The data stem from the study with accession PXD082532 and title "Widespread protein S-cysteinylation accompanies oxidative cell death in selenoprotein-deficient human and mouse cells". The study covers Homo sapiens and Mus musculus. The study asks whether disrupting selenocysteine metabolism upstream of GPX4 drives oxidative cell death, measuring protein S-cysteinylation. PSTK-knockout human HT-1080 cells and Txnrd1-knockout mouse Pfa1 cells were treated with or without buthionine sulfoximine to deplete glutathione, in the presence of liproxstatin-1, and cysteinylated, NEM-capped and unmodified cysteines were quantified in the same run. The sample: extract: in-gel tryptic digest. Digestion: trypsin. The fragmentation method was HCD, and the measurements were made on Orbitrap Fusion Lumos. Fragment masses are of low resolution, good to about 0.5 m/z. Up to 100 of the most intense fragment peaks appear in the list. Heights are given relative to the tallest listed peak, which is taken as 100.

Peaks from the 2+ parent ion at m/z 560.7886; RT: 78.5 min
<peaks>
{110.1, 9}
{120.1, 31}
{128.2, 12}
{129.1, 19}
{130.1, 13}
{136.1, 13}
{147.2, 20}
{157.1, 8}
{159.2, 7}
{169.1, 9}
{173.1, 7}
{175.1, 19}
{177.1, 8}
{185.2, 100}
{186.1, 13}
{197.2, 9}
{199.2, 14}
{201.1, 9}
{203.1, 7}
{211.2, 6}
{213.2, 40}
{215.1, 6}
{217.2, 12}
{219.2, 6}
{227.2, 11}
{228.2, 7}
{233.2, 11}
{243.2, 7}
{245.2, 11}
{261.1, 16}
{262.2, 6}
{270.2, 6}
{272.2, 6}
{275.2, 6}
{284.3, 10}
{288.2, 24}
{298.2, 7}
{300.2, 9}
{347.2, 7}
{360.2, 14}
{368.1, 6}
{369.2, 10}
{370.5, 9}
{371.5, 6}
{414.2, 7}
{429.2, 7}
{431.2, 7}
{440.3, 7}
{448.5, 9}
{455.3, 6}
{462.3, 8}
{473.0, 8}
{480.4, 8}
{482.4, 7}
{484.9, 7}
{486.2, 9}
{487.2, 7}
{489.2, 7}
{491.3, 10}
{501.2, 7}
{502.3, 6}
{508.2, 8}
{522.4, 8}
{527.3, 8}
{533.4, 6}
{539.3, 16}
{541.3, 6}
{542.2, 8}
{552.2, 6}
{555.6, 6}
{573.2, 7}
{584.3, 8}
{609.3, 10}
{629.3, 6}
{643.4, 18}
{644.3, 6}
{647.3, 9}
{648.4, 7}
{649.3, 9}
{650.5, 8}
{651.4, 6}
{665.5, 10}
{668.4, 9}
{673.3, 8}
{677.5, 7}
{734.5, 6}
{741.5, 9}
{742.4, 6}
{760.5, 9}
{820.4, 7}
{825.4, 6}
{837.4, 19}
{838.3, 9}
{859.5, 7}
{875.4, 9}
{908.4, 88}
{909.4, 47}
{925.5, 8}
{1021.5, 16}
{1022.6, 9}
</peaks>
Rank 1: VIAC(+125.05)FDSLK (prob. 99%)
PTMs: N-ethylmaleimide on C4; Formula: C51H81N11O15S; Calculated monoisotopic mass: 1119.5634 Da; Precursor error: -0.7 ppm; Cleavages seen: 7 of 8; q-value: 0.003; Neutral mass: 1119.563 Da; Stretches of unproven order: S7-L8
Assigned peaks:
185.2	a2
908.4	y7
909.4	y7 iso1
213.2	b2
120.1	Imm-F
147.2	y1
837.4	y6
129.1	y1-H2O
1021.5	y8
284.3	b3
609.3	y5
838.3	y6 iso1
1022.6	y8 iso1
462.3	y4
347.2	y3
820.4	y6-NH3
243.2	y2-NH3